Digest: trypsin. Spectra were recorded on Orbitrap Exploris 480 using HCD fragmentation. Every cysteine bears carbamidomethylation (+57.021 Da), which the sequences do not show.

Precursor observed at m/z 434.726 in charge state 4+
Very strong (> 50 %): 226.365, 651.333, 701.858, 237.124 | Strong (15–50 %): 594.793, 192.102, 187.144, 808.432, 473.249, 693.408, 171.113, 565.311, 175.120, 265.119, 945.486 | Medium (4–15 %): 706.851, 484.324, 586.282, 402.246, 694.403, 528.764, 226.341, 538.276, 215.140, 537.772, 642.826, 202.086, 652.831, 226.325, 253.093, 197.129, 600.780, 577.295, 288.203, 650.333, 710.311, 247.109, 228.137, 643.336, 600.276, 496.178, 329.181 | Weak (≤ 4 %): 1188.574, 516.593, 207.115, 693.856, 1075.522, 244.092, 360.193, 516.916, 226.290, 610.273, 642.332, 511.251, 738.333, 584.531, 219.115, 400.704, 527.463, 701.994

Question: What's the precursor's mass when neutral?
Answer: First m/z − 1.00728, then × 4: 1734.875 Da.

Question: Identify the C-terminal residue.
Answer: Arginine (R).

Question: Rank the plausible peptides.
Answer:
1. GIYTLNEHDKYNIR - 99%

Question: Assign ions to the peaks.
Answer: 651.33 (y10++); 701.86 (y11++); 237.12 (int(YT-CO)); 594.79 (y9++); 187.14 (int(TL-CO)); 808.43 (y6); 473.25 (y7++); 693.41 (y5); 171.11 (b2); 565.31 (y4); 175.12 (y1); 265.12 (int(YT)); 945.49 (y7); 402.25 (y3); 528.76 (y8-H2O++); 538.28 (y8++ 13C); 215.14 (int(TL)); 537.77 (y8++); 642.83 (y10-NH3++); 253.09 (int(HD)); 197.13 (int(TL-H2O)); 288.20 (y2); 247.11 (int(YT-H2O)); 228.14 (int(LN)); 496.18 (int(NEHD)); 329.18 (int(TLN)); 1188.57 (y9); 244.09 (int(NE)); 642.33 (y10-H2O++)

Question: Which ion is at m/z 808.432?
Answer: The ion observed at m/z 808.432 is y6. It represents the last 6 residues (DKYNIR), charge 1+.

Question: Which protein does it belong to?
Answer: Protein FAM83B (FAM83B, Q5T0W9), residues 341 to 354.